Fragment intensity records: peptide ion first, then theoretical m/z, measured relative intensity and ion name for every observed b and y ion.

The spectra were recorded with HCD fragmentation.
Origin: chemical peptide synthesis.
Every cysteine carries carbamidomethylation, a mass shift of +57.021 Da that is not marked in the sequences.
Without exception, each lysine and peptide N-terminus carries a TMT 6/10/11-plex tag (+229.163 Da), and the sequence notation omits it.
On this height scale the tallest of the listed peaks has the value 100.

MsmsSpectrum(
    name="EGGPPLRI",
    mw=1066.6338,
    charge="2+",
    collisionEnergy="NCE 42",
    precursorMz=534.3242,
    mz=np.array([132.1019,288.2030,359.2128,416.2343,468.7769,473.2557,570.3085,595.3926,652.4141,667.3613,709.4355,780.4453]),
    intensity=np.array([2,3,10,6,8,100,14,4,3,2,19,11]),
    assignment=["y1","y2","b1","b2","b7^2","b3","b4","y5","y6","b5","y7","b6"]
)

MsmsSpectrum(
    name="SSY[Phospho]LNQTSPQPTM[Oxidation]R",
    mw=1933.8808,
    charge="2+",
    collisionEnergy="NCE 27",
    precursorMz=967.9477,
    mz=np.array([175.1190,317.2022,322.1544,404.2343,520.2548,647.2639,745.3661,760.3480,832.3982,874.3909,933.4459,1002.4495,1061.5044,1103.4972,1175.5474,1190.5292,1288.6315,1415.6405,1618.6931]),
    intensity=np.array([37,46,8,16,100,14,87,33,45,28,37,36,15,24,15,25,11,59,10]),
    assignment=["y1","b1","y2","b2","y4","b3","y6","b4","y7","b5","y8","b6","y9","b7","y10","b8","y11","b10","y13"]
)

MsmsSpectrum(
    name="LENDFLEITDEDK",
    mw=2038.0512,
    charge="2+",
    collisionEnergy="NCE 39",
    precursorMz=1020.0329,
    mz=np.array([343.2543,376.2757,472.2969,491.3027,586.3398,620.3453,701.3668,735.3722,836.4199,848.4351,949.5040,961.5192,1078.5465,1090.5618,1191.6306,1203.6459,1304.6936,1338.6990,1419.7205,1453.7260,1548.7631,1567.7689,1663.7900,1696.8115]),
    intensity=np.array([37,100,36,20,14,40,96,12,23,31,15,20,12,37,8,11,2,11,8,2,2,2,5,2]),
    assignment=["b1","y1","b2","y2","b3","y3","b4","y4","y5","b5","y6","b6","y7","b7","y8","b8","b9","y9","b10","y10","b11","y11","b12","y12"]
)

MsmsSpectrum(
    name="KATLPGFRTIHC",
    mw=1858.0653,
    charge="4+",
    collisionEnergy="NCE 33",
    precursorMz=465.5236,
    mz=np.array([179.0485,294.2177,316.1074,329.7362,380.2601,429.1915,436.8021,443.9518,477.6343,494.2451,513.8392,515.3290,530.2391,561.0153,587.3734,715.9478,759.5129,772.4899,872.5970,890.4301,987.4829]),
    intensity=np.array([100,4,18,4,23,1,33,17,32,6,14,52,2,87,3,3,1,6,2,2,5]),
    assignment=["y1","b1^2","y2","b2^2","b3^2","y3","b4^2","b8^3","b9^3","y8^2","b6^2","b10^3","y4","b11^3","b7^2","b9^2","b3","b10^2","b4","y7","y8"]
)

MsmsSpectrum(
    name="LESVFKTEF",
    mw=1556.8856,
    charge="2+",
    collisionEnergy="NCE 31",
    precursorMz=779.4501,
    mz=np.array([343.2543,472.2969,559.3289,581.8654,632.3893,658.3973,696.9106,753.4344,805.4657,900.5028,999.5712,1086.6033,1215.6459]),
    intensity=np.array([28,40,22,44,34,30,100,27,25,42,17,45,52]),
    assignment=["b1","b2","b3","b6^2","b7^2","b4","b8^2","y4","b5","y5","y6","y7","y8"]
)